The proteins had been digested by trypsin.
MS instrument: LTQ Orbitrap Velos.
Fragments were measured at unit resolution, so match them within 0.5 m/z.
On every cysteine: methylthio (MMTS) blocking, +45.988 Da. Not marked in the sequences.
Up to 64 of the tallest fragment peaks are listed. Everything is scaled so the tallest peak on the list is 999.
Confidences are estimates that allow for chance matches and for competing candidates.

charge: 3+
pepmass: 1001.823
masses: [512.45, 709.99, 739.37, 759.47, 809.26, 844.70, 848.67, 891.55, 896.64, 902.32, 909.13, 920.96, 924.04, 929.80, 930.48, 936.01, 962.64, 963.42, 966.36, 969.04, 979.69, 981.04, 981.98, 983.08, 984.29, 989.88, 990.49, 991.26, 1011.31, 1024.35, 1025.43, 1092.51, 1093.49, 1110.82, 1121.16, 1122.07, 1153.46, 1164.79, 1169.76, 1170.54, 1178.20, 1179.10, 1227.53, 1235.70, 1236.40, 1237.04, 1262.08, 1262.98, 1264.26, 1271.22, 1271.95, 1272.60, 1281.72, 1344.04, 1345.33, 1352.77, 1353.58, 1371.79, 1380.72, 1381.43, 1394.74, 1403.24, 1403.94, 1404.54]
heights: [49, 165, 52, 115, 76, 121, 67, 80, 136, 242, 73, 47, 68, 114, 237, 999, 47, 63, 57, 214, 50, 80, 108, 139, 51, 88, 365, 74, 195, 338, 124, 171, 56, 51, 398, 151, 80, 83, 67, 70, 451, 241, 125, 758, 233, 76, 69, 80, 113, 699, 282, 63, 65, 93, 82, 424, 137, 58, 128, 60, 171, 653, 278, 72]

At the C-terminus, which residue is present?
K, lysine.

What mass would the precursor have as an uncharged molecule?
3002.447 Da [(m/z − 1.00728) × 3].

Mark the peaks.
709.99 y13²⁺
759.47 y14²⁺
809.26 y15²⁺
844.70 y16²⁺
902.32 y25³⁺
909.13 y17²⁺
936.01 y26³⁺
966.36 b9-NH3
969.04 y27³⁺
990.49 b18²⁺
1011.31 y19²⁺
1024.35 y10
1025.43 y10 iso1
1092.51 y20²⁺
1121.16 y21²⁺
1153.46 y11
1178.20 y22²⁺
1235.70 y23²⁺
1262.08 y24-H2O²⁺
1271.22 y24²⁺
1281.72 y12
1345.33 b25²⁺
1352.77 y25²⁺
1371.79 b26-H2O²⁺
1380.72 b26²⁺
1403.24 y26²⁺

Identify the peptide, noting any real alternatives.
#1 VVTYADNGYGFEAVVHKEPGSHPAYAPK (prob. 0.99)

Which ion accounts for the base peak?
m/z 936.01 = y26³⁺; the last 26 residues (TYADNGYGFEAVVHKEPGSHPAYAPK), charge 3+.

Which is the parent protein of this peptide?
Cuticle protein (BEMITA_LOCUS4216, A0A9P0FZX9), residues 175 to 202.